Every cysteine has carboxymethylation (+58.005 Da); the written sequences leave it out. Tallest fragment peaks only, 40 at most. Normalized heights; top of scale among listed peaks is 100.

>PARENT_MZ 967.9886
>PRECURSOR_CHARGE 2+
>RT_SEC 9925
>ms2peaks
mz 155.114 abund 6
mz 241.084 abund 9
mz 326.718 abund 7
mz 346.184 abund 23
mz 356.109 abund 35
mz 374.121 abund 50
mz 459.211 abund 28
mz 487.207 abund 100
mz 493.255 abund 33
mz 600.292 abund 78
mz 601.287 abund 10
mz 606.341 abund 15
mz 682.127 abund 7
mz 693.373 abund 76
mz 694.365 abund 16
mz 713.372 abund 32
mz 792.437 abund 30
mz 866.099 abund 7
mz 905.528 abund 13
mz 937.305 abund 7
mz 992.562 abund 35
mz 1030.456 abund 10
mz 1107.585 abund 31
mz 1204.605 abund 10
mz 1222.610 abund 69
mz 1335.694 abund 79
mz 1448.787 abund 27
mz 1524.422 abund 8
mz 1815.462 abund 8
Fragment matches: b2-H2O (241.084), y3 (346.184), b3-H2O (356.109), b3 (374.121), a4 (459.211), b4 (487.207), y4 (493.255), b5 (600.292), y5 (606.341), y6 (693.373), b6 (713.372), y7 (792.437), y8 (905.528), y9 (992.562), b9 (1030.456), y10 (1107.585), y11-H2O (1204.605), y11 (1222.610), y12 (1335.694), y13 (1448.787)
ID: (fo)-ETDLLLDDSLVSLFGNR
Estimated confidence: high, 90%
Modifications: formylation on the N-terminus
Monoisotopic mass: 1933.9633 Da
Precursor error: -0.3 ppm
Share of listed intensity explained: 91%
Protein match: Peroxiredoxin-5 (PRDX5, A0A8D0VPF4)
Residues: 116-132

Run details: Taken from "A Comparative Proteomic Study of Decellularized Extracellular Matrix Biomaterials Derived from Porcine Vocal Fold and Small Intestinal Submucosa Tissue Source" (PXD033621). Origin (species): Sus scrofa. Cleaved with trypsin. Data acquired on Orbitrap Fusion.